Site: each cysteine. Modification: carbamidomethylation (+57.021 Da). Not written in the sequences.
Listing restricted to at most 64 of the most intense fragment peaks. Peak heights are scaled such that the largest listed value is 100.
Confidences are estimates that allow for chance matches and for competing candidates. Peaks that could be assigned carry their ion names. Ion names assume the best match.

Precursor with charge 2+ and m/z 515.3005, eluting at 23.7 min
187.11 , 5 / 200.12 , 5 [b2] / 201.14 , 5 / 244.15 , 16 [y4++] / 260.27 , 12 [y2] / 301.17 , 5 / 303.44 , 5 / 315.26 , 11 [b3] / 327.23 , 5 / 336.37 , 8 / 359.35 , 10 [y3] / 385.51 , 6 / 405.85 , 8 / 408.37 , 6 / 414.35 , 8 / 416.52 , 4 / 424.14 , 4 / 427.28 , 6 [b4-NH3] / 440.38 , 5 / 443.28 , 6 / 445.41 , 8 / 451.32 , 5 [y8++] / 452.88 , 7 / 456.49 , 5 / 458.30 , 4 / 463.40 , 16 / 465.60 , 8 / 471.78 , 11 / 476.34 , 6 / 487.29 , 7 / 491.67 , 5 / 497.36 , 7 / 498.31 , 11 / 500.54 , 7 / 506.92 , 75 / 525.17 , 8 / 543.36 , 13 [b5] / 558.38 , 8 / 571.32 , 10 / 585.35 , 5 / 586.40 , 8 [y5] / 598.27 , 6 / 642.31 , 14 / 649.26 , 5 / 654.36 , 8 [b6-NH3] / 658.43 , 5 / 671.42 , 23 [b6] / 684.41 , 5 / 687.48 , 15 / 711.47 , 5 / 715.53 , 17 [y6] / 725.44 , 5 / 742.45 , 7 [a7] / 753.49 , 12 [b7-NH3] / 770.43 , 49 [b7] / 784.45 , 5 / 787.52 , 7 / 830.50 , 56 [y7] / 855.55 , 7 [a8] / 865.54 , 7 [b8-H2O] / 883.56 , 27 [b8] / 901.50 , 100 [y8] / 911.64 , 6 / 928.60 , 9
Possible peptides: {"KADEVQVLK": "99%"}
Calculated mass: 1028.5866 Da
Mass error: -0.2 ppm
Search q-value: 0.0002
Order not fixed by the main ion series: none

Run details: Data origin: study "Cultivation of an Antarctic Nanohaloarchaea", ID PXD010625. Conditions of this sample: run type: fraction series; organism: Candidatus Nanohaloarchaeum antarcticus with Halorubrum lacusprofundi (enrichment co-culture); material: cells (whole cell protein extract); extract: SDS-PAGE gel slice, in-gel trypsin digest; fraction: gel slice 95-175 kDa. The protease here was trypsin. Spectra from Orbitrap Fusion Lumos. MS2 resolution: low (0.5 m/z tolerance).